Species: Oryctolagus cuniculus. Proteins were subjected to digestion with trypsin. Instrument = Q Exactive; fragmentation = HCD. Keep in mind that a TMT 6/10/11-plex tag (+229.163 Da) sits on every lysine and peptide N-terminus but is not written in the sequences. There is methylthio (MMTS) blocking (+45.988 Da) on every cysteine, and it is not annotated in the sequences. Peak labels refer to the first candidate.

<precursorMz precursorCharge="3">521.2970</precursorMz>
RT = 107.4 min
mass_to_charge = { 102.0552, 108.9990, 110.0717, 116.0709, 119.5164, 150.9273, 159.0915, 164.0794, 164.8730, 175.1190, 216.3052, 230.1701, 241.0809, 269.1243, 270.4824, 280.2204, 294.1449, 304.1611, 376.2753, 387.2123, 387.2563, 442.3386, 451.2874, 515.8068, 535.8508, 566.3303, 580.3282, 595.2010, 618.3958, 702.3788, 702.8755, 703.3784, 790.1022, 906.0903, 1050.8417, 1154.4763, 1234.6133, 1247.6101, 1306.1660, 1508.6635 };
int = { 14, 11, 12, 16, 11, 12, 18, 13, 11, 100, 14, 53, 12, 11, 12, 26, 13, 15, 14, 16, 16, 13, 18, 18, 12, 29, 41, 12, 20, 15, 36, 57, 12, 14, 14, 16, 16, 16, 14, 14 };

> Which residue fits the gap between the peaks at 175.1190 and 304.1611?
The two peaks differ by 129.0421; this matches glutamate (E), residue mass 129.0426.

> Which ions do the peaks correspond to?
y1+ +R = 175.1190; y2+ +E = 304.1611; b2++ +KW = 387.2563; b3++ +Q = 451.2874; b4++ +E = 515.8068; b5++ +E = 580.3282; immonium E = 102.0552; immonium W = 159.0915; whole tag = 230.1701

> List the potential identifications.
1. KWQEEVER: 99%

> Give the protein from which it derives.
Apolipoprotein A-I (APOA1, P09809), residues 130 to 137 (not unique: other genes encoding it, 2).